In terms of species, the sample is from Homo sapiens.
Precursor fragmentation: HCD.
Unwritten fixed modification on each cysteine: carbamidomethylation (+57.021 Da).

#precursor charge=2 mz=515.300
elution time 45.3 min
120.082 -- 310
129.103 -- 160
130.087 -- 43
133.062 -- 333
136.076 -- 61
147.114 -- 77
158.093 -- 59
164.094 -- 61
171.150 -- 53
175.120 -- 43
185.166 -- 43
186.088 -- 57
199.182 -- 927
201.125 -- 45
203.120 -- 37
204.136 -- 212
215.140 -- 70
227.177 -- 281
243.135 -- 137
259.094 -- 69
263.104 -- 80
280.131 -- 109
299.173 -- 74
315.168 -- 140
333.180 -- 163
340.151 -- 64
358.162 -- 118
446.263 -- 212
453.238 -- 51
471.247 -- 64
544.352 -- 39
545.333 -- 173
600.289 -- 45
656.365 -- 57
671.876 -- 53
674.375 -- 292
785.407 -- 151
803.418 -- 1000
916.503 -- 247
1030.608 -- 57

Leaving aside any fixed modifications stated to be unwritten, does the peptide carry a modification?
No modifications to list.

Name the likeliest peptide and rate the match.
  LLEEVLEGK (confidence 0.99)

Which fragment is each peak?
y1 at 147.114 | y2 at 204.136 | y3 at 333.180 | y4 at 446.263 | y5 at 545.333 | y6 at 674.375 | y7 at 803.418 | y8 at 916.503 | b2 at 227.177 | y1-H2O at 129.103 | y1-NH3 at 130.087 | y3-H2O at 315.168 | y6-H2O at 656.365 | y7-H2O at 785.407 | a2 at 199.182 | internal LE-CO at 215.140 | internal LE at 243.135 | internal EE at 259.094 | internal EEV-H2O at 340.151 | internal EEV at 358.162 | internal LEEV at 471.247